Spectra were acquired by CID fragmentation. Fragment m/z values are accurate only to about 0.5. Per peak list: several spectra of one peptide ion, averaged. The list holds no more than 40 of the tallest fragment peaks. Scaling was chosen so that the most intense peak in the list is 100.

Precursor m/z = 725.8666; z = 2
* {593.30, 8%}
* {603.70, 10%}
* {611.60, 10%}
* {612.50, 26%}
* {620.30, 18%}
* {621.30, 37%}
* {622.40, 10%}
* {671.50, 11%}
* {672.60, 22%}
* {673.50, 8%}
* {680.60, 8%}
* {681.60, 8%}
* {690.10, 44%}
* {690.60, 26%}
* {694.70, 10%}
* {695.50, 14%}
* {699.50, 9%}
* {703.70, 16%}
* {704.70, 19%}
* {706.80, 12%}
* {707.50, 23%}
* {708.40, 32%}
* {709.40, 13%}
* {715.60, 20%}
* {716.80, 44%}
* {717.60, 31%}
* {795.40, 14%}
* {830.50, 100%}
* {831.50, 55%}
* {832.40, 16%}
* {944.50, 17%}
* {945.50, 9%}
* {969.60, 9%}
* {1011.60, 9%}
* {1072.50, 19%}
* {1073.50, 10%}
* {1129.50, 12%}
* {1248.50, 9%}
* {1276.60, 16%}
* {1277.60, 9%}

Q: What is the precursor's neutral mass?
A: 1449.719 Da, where the mass equals 2 times (m/z − 1.00728).

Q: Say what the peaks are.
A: y5 = 620.30; y7 +PI = 830.50; b5 = 621.30; b8 +PIL = 944.50; b9 +Q = 1072.50; b10 +G = 1129.50; b11 +F = 1276.60; y8-NH3 = 969.60; a5 = 593.30; prec-H2O^2 = 716.80; b5 iso1 = 622.40; y7 iso1 = 831.50; b8 iso1 = 945.50; b9 iso1 = 1073.50; b11 iso1 = 1277.60

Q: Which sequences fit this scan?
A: C[Pyro-carbamidomethyl]TGYRPILQGFR
Reliability: 99%
Runners-up: nothing close

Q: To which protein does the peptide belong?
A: Xanthine dehydrogenase/oxidase (Xdh, P22985), residues 149 to 160.